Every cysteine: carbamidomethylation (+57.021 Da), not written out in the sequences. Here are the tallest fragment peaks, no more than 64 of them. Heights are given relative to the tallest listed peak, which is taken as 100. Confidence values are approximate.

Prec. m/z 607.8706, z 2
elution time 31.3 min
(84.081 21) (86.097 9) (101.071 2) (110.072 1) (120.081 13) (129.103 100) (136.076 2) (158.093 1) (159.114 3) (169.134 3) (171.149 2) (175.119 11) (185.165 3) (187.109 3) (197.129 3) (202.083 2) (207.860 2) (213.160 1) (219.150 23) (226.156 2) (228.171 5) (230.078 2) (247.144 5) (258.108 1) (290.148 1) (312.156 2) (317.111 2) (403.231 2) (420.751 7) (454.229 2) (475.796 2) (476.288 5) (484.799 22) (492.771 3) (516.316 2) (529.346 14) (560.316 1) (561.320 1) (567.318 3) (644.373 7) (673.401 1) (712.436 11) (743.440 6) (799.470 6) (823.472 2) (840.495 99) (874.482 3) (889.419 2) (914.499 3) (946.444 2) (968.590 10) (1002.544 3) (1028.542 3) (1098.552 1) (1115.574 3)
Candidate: FVKPVDAALVR
Posterior probability: 0.99
Calculated monoisotopic mass: 1213.7183 Da | Mass error: +6.9 ppm | Explained intensity: 63% | Backbone bonds with an ion: 6 of 10 | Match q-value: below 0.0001 | Precursor neutral mass: 1213.727 Da
Ions assigned:
- y8, 840.50
- a2, 219.15
- y9²⁺, 484.80
- immonium K-NH3, 84.08
- y5, 529.35
- immonium F, 120.08
- y1, 175.12
- y9, 968.59
- immonium L/I, 86.10
- y6, 644.37
- y8²⁺, 420.75
- y7, 743.44
- y9-NH3²⁺, 476.29
- internal VK, 228.17
- b2, 247.14
- internal LV-CO, 185.17
- internal PV-CO, 169.13
- internal PV, 197.13
- internal PVDAAL, 567.32
- internal PVD, 312.16
- y8-NH3, 823.47
- internal PVDAA, 454.23
- y9-H2O²⁺, 475.80
- internal KP, 226.16
- internal LV, 213.16
- y1-NH3, 158.09
- internal DAA, 258.11

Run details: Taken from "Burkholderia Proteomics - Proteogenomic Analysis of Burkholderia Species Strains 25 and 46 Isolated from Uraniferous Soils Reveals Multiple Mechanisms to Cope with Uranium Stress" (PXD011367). The sample under study is from Burkholderia sp. H5.7(2011). Proteolysis: trypsin. Instrument used: Q Exactive.